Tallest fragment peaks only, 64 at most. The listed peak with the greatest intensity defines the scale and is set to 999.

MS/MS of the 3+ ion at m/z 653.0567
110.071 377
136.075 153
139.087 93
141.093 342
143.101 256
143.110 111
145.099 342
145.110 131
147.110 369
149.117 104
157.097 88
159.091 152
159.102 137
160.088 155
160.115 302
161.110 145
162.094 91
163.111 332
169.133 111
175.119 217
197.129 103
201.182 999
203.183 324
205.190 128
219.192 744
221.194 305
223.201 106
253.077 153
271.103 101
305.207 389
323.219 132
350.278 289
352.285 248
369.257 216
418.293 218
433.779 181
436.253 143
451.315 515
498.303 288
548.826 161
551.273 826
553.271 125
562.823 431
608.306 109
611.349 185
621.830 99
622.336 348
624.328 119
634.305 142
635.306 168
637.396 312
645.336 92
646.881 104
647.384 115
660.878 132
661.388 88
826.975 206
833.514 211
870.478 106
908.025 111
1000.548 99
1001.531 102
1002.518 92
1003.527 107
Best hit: (+304.21)-K(+304.21)EEEPVWK(+304.21)
Probability: 99%
Next best: -
PTMs: an iTRAQ 8-plex tag on the N-terminus, an iTRAQ 8-plex tag on K1 and an iTRAQ 8-plex tag on K8
Theoretical neutral mass: 1956.1448 Da
Mass error: +1.8 ppm
Explained intensity: 19%
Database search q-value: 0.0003
Protein match: DNA topoisomerase I (C7M84_013307, A0A3R7LZ58)
Position in protein: 135-142
Residues whose order the peaks leave open: none
Identified fragments:
- y1+, 451.315
- y2+, 637.396
- y4+, 833.514
- b1++, 369.257
- b2++, 433.779
- b3++, 498.303
- b4++, 562.823
- b5++, 611.349
- b6++, 660.878
- parent-NH3+++, 647.384
- W immonium, 159.091

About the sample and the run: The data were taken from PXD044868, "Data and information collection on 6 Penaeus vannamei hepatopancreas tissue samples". Sample from Penaeus vannamei. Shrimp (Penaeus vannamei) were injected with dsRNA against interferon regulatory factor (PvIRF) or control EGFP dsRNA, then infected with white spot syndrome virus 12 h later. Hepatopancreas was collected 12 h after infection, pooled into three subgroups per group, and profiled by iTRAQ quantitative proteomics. Hepatopancreas protein extraction, iTRAQ labelling of pooled subgroups (3 per group), LC-MS/MS on a Q Exactive HF. Cleaved with trypsin. For these measurements the instrument was Q Exactive HF.